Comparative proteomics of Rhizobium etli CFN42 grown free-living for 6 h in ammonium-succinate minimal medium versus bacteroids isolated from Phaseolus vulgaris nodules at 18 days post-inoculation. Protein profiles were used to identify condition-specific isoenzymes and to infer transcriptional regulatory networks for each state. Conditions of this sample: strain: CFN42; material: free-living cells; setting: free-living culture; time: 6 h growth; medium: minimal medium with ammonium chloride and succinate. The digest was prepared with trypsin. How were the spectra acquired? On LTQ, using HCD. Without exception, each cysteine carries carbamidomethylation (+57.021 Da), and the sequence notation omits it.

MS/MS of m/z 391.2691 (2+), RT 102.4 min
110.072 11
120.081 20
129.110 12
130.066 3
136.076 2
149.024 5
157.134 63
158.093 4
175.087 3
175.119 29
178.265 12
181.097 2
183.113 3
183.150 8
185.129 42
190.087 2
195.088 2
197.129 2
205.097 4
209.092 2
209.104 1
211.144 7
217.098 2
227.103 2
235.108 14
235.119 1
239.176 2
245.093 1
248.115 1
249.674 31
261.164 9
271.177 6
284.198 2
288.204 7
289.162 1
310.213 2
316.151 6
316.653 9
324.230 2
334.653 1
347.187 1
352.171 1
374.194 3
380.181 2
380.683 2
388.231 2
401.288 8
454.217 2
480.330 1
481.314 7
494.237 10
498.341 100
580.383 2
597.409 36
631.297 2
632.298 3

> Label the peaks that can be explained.
a2 = 157.134, y1-NH3 = 158.093, y1 = 175.119, int PI-CO = 183.150, b2 = 185.129, int VP = 197.129, int PI = 211.144, y4++ = 249.674, y2-NH3 = 271.177, b3 = 284.198, y2 = 288.204, int IVP = 310.213, int PIL = 324.230, y3 = 401.288, y4-H2O = 480.330, y4-NH3 = 481.314, y4 = 498.341, y5-NH3 = 580.383, y5 = 597.409

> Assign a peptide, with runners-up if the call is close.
{"AIVPILR": 0.99}

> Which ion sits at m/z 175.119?
You are looking at y1 at m/z 175.119, which corresponds to the last residue (R), charge 1+.

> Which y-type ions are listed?
y1, y2, y3, y4 and y5.